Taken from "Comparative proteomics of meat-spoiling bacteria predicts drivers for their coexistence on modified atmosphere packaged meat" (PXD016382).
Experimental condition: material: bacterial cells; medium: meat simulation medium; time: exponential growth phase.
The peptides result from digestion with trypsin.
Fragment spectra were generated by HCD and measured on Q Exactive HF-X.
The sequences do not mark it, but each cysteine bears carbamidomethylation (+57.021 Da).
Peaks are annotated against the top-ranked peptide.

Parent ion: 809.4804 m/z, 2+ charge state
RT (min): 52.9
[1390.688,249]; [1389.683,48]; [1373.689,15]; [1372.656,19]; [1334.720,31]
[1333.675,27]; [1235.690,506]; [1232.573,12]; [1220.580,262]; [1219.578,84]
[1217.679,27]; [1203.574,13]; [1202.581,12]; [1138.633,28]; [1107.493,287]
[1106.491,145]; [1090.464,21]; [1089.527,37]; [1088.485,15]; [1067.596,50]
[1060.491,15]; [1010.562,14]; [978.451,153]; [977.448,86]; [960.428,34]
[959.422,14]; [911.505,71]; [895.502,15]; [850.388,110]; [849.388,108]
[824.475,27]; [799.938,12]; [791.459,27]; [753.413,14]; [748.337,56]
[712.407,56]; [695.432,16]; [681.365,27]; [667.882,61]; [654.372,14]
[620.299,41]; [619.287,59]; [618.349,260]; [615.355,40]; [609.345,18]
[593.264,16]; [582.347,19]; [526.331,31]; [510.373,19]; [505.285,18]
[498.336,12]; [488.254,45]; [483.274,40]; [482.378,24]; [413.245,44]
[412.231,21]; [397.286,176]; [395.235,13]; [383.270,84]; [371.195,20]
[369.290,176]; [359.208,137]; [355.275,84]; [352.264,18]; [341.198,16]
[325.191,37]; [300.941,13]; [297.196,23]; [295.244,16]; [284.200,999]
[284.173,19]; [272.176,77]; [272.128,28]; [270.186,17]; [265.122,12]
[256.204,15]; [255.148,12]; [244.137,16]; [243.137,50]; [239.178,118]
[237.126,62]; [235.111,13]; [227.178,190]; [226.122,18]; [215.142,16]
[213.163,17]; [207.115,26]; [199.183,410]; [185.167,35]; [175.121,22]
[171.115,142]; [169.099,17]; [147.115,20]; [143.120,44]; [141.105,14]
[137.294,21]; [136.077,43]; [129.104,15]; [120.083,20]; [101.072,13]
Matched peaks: b3 (284.200), y13 (1235.690), y13^2+ (618.349), b2 (171.115), a4 (355.275), b4 (383.270), y9 (911.505), y14^2+ (667.882), y11 (1067.596), a2 (143.120), internal-ELVA (413.245), y5 (483.274), internal-VPAG (325.191), y12 (1138.633), y13-H2O (1217.679), y8 (824.475), y4 (412.231), y1 (147.115), y2 (284.173), y6 (582.347), y13-H2O^2+ (609.345), internal-PAG (226.122), y7 (695.432), y3 (341.198), y1-H2O (129.104), a3 (256.204)
Peptide: VAIVPAGVSELVAAGHK (99%)
Molecular formula: C73H124N20O21
Monoisotopic mass: 1616.9250 Da
Error: +13.1 ppm
Source protein: Alanine dehydrogenase (ald, A0AAW9JKQ8)
Residues: 16-32
Organism: Carnobacterium maltaromaticum
Measured neutral mass: 1616.946 Da
Order taken from the database: V1-A2, G7-V8
Further peaks fit a co-eluting peptide: IIGLLEQTEMESPR [z=2] - y1 (175.121), b2 (227.178), y2 (272.176), y3 (359.208), b4 (397.286), y4 (488.254), b5 (510.373), y6 (748.337), y7 (849.388), y8 (977.448), y9 (1106.491), y10 (1219.578), y12 (1389.683)